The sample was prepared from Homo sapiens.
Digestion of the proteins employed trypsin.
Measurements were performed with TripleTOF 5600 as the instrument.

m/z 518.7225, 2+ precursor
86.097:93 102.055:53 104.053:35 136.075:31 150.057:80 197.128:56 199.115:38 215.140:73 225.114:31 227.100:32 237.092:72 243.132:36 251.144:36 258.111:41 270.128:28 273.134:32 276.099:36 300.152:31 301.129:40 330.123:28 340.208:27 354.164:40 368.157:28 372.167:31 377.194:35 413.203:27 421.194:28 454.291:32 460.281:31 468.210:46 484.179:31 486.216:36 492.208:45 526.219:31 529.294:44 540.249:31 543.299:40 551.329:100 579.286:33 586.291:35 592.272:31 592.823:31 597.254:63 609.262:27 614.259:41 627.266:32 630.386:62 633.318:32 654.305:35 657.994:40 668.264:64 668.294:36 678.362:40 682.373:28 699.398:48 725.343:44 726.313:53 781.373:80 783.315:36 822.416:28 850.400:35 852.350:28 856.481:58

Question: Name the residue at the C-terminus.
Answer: Methionine, M.

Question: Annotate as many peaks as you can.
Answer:
- 86.097: imm(L/I)
- 102.055: a1
- 104.053: imm(M)
- 150.057: y1
- 215.140: a2
- 237.092: y2
- 243.132: b2
- 276.099: y3-H2O
- 354.164: b3-H2O
- 372.167: internal NWA
- 468.210: b4-H2O
- 486.216: b4
- 726.313: b6-NH3

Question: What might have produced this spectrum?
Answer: ELENWAGSM (very high)

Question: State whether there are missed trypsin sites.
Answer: Count: 0.

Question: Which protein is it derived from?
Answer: Charged multivesicular body protein 4b (CHMP4B, Q9H444), residues 216 to 224.

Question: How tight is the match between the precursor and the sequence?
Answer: The calculated value is m/z 518.7238, and the resulting error is -2.6 ppm.